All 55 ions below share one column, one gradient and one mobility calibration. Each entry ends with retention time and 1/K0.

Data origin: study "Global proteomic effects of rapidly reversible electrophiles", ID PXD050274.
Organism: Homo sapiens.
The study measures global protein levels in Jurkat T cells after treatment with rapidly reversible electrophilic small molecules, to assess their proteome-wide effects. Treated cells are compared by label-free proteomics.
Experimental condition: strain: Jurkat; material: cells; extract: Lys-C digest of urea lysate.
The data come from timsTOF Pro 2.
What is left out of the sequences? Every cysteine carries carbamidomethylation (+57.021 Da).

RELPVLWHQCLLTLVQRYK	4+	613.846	40.1	0.882
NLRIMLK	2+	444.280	26.0	0.790
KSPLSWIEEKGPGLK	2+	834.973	32.1	1.075
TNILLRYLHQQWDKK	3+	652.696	34.3	0.861
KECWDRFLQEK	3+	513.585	28.0	0.756
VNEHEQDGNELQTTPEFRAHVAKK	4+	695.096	20.1	0.904
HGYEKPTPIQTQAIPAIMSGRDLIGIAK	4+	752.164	37.2	1.018
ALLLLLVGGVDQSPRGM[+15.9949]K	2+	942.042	42.2	1.207
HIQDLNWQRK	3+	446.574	21.0	0.744
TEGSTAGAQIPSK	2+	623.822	18.0	0.871
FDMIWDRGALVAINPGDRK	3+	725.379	38.2	0.992
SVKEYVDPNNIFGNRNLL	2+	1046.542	39.5	1.182
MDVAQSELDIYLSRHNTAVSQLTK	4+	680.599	36.0	0.901
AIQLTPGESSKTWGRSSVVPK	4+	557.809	27.6	0.820
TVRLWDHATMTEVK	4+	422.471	27.3	0.773
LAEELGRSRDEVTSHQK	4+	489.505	18.2	0.755
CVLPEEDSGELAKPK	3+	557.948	25.0	0.867
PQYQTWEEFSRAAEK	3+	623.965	31.0	0.864
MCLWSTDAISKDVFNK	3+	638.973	39.3	0.884
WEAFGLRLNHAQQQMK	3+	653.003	24.0	0.903
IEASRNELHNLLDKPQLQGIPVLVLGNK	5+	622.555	40.4	0.870
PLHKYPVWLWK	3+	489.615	32.6	0.803
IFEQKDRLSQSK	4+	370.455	17.5	0.708
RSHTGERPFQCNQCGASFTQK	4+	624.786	18.5	0.831
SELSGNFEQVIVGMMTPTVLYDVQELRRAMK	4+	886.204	56.6	1.059
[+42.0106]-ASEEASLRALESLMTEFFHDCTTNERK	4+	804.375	55.1	0.955
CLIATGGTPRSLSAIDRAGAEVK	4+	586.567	29.3	0.901
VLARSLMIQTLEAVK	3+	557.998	38.4	0.839
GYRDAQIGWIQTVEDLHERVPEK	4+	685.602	36.5	0.889
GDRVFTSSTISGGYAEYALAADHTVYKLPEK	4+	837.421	35.8	1.014
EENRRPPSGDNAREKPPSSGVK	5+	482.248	13.1	0.786
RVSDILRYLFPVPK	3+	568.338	44.8	0.855
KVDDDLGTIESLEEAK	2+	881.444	32.9	1.067
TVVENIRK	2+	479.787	16.4	0.805
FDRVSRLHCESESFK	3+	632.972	20.0	0.847
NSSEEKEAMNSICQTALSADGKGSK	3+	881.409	27.8	1.073
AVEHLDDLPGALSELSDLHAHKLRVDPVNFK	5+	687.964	38.5	0.941
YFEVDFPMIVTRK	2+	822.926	41.4	1.095
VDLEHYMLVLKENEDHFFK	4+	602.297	43.0	0.820
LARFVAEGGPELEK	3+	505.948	27.0	0.822
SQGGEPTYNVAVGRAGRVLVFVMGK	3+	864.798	39.3	0.992
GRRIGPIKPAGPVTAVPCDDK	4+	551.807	22.2	0.875
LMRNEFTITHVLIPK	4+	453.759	33.7	0.782
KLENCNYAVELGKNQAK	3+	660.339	22.1	0.923
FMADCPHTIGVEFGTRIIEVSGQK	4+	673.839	37.2	0.953
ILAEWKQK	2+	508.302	22.1	0.846
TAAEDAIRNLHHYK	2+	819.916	23.2	1.068
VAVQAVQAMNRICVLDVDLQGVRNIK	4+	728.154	40.3	0.975
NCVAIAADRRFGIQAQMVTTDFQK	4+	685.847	33.8	0.906
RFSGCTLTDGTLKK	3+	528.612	21.4	0.823
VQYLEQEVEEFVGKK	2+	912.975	39.5	1.129
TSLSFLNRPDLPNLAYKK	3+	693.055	35.1	0.910
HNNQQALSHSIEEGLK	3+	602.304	23.0	0.902
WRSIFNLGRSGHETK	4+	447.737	26.4	0.733
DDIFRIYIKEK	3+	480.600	32.6	0.742